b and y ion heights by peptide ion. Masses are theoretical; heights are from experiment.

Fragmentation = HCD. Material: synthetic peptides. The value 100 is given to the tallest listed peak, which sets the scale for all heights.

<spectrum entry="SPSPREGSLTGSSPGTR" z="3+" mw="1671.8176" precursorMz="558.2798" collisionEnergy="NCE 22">
<Mz>185.092 215.624 259.140 272.124 302.656 331.167 381.691 399.691 430.241 438.233 456.233 506.757 517.273 535.267 578.783 604.305 622.299 661.326 701.358 744.874 762.374 798.374 911.458 1012.506</Mz>
<rel_int>22 12 5 7 2 2 41 5 61 7 44 93 29 29 24 39 32 100 39 51 44 10 37 5</rel_int>
<label>"b(2)" "y(4)(2+)" "y(5)(2+)" "b(3)" "y(6)(2+)" "y(7)(2+)" "y(8)(2+)" "b(8)(2+)" "y(4)" "y(9)(2+)" "b(9)(2+)" "b(10)(2+)" "y(5)" "b(11)(2+)" "b(12)(2+)" "y(6)" "b(13)(2+)" "y(7)" "y(14)(2+)" "y(15)(2+)" "y(8)" "b(8)" "b(9)" "b(10)"</label>
</spectrum>

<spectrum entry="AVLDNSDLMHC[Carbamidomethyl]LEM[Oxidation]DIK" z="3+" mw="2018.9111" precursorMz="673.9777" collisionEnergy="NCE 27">
<Mz>147.113 171.113 260.197 284.197 375.224 399.224 522.259 596.762 651.302 653.304 710.817 754.333 764.386 811.355 868.868 924.417 925.410 1061.475 1192.516 1305.600</Mz>
<rel_int>6 36 15 5 2 1 2 2 2 4 5 9 2 27 52 5 100 6 3 1</rel_int>
<label>"y(1)" "b(2)" "y(2)" "b(3)" "y(3)" "b(4)" "y(4)" "y(9)(2+)" "y(5)" "y(10)(2+)" "y(11)(2+)" "y(12)(2+)" "y(6)" "y(13)(2+)" "y(14)(2+)" "y(7)" "y(15)(2+)" "y(8)" "y(9)" "y(10)"</label>
</spectrum>

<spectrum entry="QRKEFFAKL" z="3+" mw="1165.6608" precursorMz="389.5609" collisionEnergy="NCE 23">
<Mz>132.102 239.655 260.197 271.656 313.189 331.234 345.190 413.262 418.724 454.243 478.302 518.290 519.808 542.305 625.371 689.373 836.441 907.478</Mz>
<rel_int>46 4 14 14 7 16 12 12 6 16 31 100 7 12 16 7 12 32</rel_int>
<label>"y(1)" "y(4)(2+)" "y(2)" "b(4)(2+)" "y(5)(2+)" "y(3)" "b(5)(2+)" "b(3)" "b(6)(2+)" "b(7)(2+)" "y(4)" "b(8)(2+)" "y(8)(2+)" "b(4)" "y(5)" "b(5)" "b(6)" "b(7)"</label>
</spectrum>

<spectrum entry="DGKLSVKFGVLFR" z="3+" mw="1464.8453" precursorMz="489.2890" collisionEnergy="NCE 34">
<Mz>173.056 175.119 267.674 301.151 322.187 369.719 414.235 433.766 435.271 438.253 466.764 483.300 501.267 526.816 534.340 583.358 591.361 600.335 647.406 675.916 728.430 738.430 866.525 965.593 1052.625</Mz>
<rel_int>3 24 1 9 14 8 19 26 35 9 4 10 13 26 19 41 100 25 4 3 5 73 10 2 1</rel_int>
<label>"b(2)" "y(1)" "y(4)(2+)" "b(3)" "y(2)" "y(6)(2+)" "b(4)" "y(7)(2+)" "y(3)" "b(8)(2+)" "b(9)(2+)" "y(8)(2+)" "b(5)" "y(9)(2+)" "y(4)" "y(10)(2+)" "y(5)" "b(6)" "y(11)(2+)" "y(12)(2+)" "b(7)" "y(6)" "y(7)" "y(8)" "y(9)"</label>
</spectrum>

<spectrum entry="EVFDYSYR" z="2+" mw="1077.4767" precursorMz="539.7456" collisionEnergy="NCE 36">
<Mz>175.119 229.118 338.182 425.214 588.278 703.305 850.373 949.441</Mz>
<rel_int>20 10 10 34 100 68 73 2</rel_int>
<label>"y(1)" "b(2)" "y(2)" "y(3)" "y(4)" "y(5)" "y(6)" "y(7)"</label>
</spectrum>

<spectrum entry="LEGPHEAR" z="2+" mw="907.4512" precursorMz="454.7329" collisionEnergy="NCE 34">
<Mz>175.119 243.134 246.156 256.632 300.155 305.159 333.670 375.199 398.191 512.258 609.310 666.332 795.374</Mz>
<rel_int>17 18 30 46 4 27 70 26 16 31 25 100 44</rel_int>
<label>"y(1)" "b(2)" "y(2)" "y(4)(2+)" "b(3)" "y(5)(2+)" "y(6)(2+)" "y(3)" "y(7)(2+)" "y(4)" "y(5)" "y(6)" "y(7)"</label>
</spectrum>

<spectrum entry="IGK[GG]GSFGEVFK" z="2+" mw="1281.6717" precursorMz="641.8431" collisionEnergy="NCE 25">
<Mz>147.113 171.113 294.181 393.250 413.251 470.272 495.256 522.292 556.790 568.790 579.314 585.301 704.373 726.382 761.394 813.414 870.436 890.437 989.505 1112.573 1136.573 1169.595</Mz>
<rel_int>9 3 23 10 57 8 1 3 95 1 12 97 7 11 2 17 100 7 17 7 14 17</rel_int>
<label>"y(1)" "b(2)" "y(2)" "y(3)" "b(3)" "b(4)" "b(9)(2+)" "y(4)" "y(9)(2+)" "b(10)(2+)" "y(5)" "y(10)(2+)" "b(6)" "y(6)" "b(7)" "y(7)" "y(8)" "b(8)" "b(9)" "y(9)" "b(10)" "y(10)"</label>
</spectrum>

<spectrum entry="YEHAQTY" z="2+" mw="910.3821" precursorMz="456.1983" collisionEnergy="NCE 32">
<Mz>182.081 283.129 293.113 315.138 430.172 501.209 619.283 629.268 730.315</Mz>
<rel_int>100 25 4 4 63 31 5 24 10</rel_int>
<label>"y(1)" "y(2)" "b(2)" "b(5)(2+)" "b(3)" "b(4)" "y(5)" "b(5)" "b(6)"</label>
</spectrum>

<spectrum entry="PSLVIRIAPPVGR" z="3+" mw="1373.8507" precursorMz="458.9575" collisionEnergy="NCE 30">
<Mz>175.119 185.092 263.161 298.176 333.719 390.261 425.779 428.262 433.272 489.814 525.314 539.348 595.890 639.406 709.436 850.551</Mz>
<rel_int>2 7 4 2 3 1 4 4 1 7 10 17 37 100 2 2</rel_int>
<label>"y(1)" "b(2)" "y(5)(2+)" "b(3)" "b(6)(2+)" "b(7)(2+)" "b(8)(2+)" "y(4)" "y(8)(2+)" "y(9)(2+)" "y(5)" "y(10)(2+)" "y(11)(2+)" "y(12)(2+)" "y(7)" "b(8)"</label>
</spectrum>

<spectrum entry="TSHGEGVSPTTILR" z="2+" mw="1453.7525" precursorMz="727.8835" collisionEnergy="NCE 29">
<Mz>175.119 288.203 326.146 383.167 512.210 569.231 633.844 668.300 677.360 700.435 755.332 787.467 886.536 943.557 1072.600 1129.621</Mz>
<rel_int>5 3 19 8 15 8 100 13 11 14 7 33 7 28 12 52</rel_int>
<label>"y(1)" "y(2)" "b(3)" "b(4)" "b(5)" "b(6)" "y(12)(2+)" "b(7)" "y(13)(2+)" "y(6)" "b(8)" "y(7)" "y(8)" "y(9)" "y(10)" "y(11)"</label>
</spectrum>

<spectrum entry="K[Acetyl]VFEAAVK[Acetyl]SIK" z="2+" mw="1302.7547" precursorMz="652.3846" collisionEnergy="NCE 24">
<Mz>147.113 260.197 270.181 347.229 417.250 517.334 517.798 546.292 616.403 617.329 687.440 688.366 758.477 787.435 887.520 957.540 1034.588 1133.656</Mz>
<rel_int>3 1 45 6 11 8 2 7 6 4 13 3 19 3 21 4 100 7</rel_int>
<label>"y(1)" "y(2)" "b(2)" "y(3)" "b(3)" "y(4)" "y(9)(2+)" "b(4)" "y(5)" "b(5)" "y(6)" "b(6)" "y(7)" "b(7)" "y(8)" "b(8)" "y(9)" "y(10)"</label>
</spectrum>

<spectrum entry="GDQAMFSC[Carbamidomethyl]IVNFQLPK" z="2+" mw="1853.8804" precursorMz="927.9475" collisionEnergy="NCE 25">
<Mz>147.113 173.056 244.166 301.114 357.250 372.151 485.308 503.192 603.321 632.377 650.260 676.855 737.292 742.375 746.420 777.894 841.923 845.488 897.323 899.437 958.572 1010.407 1109.475 1118.603 1205.635 1223.518 1352.703 1370.587 1483.744 1498.645 1554.781 1611.729</Mz>
<rel_int>3 3 100 26 38 57 17 39 1 20 35 2 14 5 52 3 6 43 7 3 23 12 14 39 97 4 79 6 23 5 6 11</rel_int>
<label>"y(1)" "b(2)" "y(2)" "b(3)" "y(3)" "b(4)" "y(4)" "b(5)" "y(10)(2+)" "y(5)" "b(6)" "y(11)(2+)" "b(7)" "y(12)(2+)" "y(6)" "y(13)(2+)" "y(14)(2+)" "y(7)" "b(8)" "y(15)(2+)" "y(8)" "b(9)" "b(10)" "y(9)" "y(10)" "b(11)" "y(11)" "b(12)" "y(12)" "b(13)" "y(13)" "b(14)"</label>
</spectrum>